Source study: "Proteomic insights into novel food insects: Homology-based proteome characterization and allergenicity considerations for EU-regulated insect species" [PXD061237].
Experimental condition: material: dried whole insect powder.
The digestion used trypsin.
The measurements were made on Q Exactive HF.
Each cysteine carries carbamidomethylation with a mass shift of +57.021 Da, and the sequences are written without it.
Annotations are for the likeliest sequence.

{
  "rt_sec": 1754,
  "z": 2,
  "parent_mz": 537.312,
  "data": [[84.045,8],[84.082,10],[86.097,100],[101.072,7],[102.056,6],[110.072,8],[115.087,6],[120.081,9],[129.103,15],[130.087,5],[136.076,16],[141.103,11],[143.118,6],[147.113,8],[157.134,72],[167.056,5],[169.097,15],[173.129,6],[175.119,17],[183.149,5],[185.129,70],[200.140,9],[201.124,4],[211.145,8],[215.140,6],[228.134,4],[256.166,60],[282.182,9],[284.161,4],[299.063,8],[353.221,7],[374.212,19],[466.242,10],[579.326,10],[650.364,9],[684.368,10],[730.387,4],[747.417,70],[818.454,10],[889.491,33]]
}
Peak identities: 86.097: Imm-L/I, 136.076: Imm-Y, 141.103: int(AP-CO), 157.134: a2, 169.097: int(AP), 175.119: y1, 185.129: b2, 256.166: b3, 282.182: int(PAL), 353.221: int(IAAP), 374.212: y7^2, 466.242: y4, 579.326: y5, 650.364: y6, 730.387: y7-NH3, 747.417: y7, 818.454: y8, 889.491: y9
Sequences that fit:
1. AIAAPALAYGR	99%
Molecular formula: C49H80N14O13
Monoisotopic mass: 1072.6029 Da
Matched intensity: 78%
Bonds covered: 7 of 10
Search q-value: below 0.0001
Neutral mass: 1072.609 Da
Order not fixed by the main ion series: A1-I2, A8-G10